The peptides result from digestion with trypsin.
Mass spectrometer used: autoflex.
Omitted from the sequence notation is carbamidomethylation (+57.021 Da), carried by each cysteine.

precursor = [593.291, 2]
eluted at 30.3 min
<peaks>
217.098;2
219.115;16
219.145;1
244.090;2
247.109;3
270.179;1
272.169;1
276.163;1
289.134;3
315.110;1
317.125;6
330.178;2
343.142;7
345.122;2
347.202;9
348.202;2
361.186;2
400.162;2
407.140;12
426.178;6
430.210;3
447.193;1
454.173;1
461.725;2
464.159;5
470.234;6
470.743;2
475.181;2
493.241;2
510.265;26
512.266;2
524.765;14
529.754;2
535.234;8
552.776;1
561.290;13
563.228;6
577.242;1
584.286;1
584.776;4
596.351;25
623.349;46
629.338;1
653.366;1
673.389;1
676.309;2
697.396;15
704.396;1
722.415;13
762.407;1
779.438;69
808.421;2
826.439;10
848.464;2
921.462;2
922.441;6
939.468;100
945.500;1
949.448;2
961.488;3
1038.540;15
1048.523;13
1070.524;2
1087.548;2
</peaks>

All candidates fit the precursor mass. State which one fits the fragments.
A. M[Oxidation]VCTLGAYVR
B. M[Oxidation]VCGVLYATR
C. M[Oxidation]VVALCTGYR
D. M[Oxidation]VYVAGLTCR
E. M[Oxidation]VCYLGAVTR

B, which is M[Oxidation]VCGVLYATR.

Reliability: almost certain
Ions assigned:
* 939.468 = y8
* 779.438 = y7
* 623.349 = y5
* 510.265 = y4
* 219.115 = a2
* 1038.540 = y9
* 722.415 = y6
* 561.290 = p-CH4SO²⁺
* 407.140 = b3
* 347.202 = y3
* 535.234 = a5
* 343.142 = b3-CH4SO
* 563.228 = b5
* 470.234 = y8²⁺
* 317.125 = internal VCG
* 922.441 = y8-NH3
* 464.159 = b4
* 584.776 = p-NH3²⁺
* 247.109 = b2
* 430.210 = internal CGVL
* 676.309 = b6
* 400.162 = b4-CH4SO
* 461.725 = y8-NH3²⁺
* 493.241 = y4-NH3
* 330.178 = y3-NH3
* 921.462 = y8-H2O
* 276.163 = y2
* 270.179 = internal GVL
* 584.286 = p-H2O²⁺
* 704.396 = y6-H2O
* 762.407 = y7-NH3